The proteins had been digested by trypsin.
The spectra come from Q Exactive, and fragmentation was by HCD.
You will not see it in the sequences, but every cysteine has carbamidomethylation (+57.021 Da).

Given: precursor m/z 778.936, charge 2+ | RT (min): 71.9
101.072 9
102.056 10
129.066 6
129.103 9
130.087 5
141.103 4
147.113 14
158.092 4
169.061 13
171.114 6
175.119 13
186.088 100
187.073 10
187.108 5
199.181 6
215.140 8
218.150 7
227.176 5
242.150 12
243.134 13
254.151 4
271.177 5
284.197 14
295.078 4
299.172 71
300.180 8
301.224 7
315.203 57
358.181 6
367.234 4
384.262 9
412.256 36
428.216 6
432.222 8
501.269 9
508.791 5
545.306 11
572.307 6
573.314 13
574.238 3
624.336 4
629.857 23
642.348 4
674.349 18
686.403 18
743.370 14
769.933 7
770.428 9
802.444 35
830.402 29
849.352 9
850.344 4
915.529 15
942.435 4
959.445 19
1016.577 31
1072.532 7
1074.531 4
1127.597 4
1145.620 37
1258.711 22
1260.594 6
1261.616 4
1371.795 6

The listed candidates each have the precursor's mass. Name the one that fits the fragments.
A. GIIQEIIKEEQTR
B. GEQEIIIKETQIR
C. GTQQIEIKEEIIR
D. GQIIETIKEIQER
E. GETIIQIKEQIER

(D)
Tally of matched b and y ions: 8 for A, 2 for B, 1 for C, 18 for D and 7 for E.

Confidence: 99%
Fragment assignments: {"y1": 175.119, "y3": 432.222, "y4": 545.306, "y5": 674.349, "y6": 802.444, "y7": 915.529, "y8": 1016.577, "y8^2": 508.791, "y9": 1145.620, "y9^2": 573.314, "y10": 1258.711, "y10^2": 629.857, "y11": 1371.795, "y11^2": 686.403, "b2": 186.088, "b3": 299.172, "b4": 412.256, "b6": 642.348, "b2-NH3": 169.061, "b6-H2O": 624.336, "a2": 158.092, "a3": 271.177, "a4": 384.262, "prec-H2O^2": 769.933, "prec-NH3^2": 770.428, "II-CO internal": 199.181, "TI internal": 215.140, "II internal": 227.176, "QI internal": 242.150, "IE internal": 243.134, "imm(Q)": 101.072, "imm(E)": 102.056}